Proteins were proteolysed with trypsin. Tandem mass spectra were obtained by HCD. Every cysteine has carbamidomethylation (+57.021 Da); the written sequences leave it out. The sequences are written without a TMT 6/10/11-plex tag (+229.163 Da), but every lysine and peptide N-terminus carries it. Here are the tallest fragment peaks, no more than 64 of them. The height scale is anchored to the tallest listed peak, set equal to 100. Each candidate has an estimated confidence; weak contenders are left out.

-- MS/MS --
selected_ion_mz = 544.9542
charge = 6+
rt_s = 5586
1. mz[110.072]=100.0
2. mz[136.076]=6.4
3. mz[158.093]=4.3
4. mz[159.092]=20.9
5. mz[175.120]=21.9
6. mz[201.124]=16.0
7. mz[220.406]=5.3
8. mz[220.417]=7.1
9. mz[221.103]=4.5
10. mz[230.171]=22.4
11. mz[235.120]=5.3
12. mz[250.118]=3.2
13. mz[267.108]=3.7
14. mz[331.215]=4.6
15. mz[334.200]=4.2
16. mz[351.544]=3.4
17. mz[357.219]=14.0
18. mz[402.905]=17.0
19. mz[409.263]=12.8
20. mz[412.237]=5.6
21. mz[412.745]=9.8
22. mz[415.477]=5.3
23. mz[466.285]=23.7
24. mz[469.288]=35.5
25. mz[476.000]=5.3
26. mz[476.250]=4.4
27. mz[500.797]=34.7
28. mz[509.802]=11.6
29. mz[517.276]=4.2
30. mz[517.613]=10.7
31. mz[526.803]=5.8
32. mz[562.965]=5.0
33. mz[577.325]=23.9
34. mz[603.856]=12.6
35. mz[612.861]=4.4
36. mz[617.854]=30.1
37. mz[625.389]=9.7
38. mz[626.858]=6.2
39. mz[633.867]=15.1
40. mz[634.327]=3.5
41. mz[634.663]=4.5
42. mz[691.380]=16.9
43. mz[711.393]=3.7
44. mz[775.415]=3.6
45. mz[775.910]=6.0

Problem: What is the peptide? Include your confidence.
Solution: TKENS(ph)PHWEHVDLTDIYKER
ID confidence: secure, 98%

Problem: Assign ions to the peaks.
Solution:
175.120 y1
412.745 y4^2
469.288 y5^2
526.803 y6^2
577.325 y7^2
633.867 y8^2
691.380 y9^2
331.215 b1
409.263 b3^2
466.285 b4^2
158.093 y1-NH3
500.797 b5-H3PO4^2
617.854 b7-H3PO4^2
775.415 b9-H3PO4^2
235.120 int. PH
267.108 int. EH
110.072 imm. H
136.076 imm. Y
159.092 imm. W
230.171 cleaved tag
775.910 b9-H3PO4^2 isotope